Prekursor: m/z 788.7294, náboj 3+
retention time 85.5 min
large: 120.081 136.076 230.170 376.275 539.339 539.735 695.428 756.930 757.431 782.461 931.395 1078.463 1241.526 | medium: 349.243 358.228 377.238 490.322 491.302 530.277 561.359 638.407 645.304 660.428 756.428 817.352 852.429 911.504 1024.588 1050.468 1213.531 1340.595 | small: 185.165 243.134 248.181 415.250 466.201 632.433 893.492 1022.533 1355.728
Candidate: (+229.16)-QGDDGDNFYVIESGVYK(+229.16) [confident]
Molecular formula: C100[13C]8H160N22[15N]2O35; Theoretical neutral mass: 2363.1687 Da; Precursor mass error: -1.0 ppm; Bond coverage: 15 of 16; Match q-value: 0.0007; Protein: cAMP-dependent protein kinase type II regulatory subunit (Pka-R2, P81900); Species: Drosophila melanogaster
Annotated peaks: [(120.081, "immonium F"), (136.076, "immonium Y"), (230.170, "intact tag"), (243.134, "int(IE)"), (358.228, "b1"), (376.275, "y1"), (415.250, "b2"), (530.277, "b3"), (539.339, "y2"), (638.407, "y3"), (645.304, "b4"), (695.428, "y4"), (782.461, "y5"), (817.352, "b6"), (893.492, "y6-18"), (911.504, "y6"), (931.395, "b7"), (1024.588, "y7"), (1050.468, "a8"), (1078.463, "b8"), (1213.531, "a9"), (1241.526, "b9"), (1340.595, "b10")]

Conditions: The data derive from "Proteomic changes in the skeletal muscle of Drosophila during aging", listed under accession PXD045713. Material from Drosophila melanogaster was analysed. The sample: run type: fraction series; strain: w1118; material: thorax (skeletal muscle), male; mixed conditions: age 1 week and 8 weeks; fraction: 7. Protease for the digest: trypsin. Instrument and fragmentation method: Orbitrap Fusion, HCD.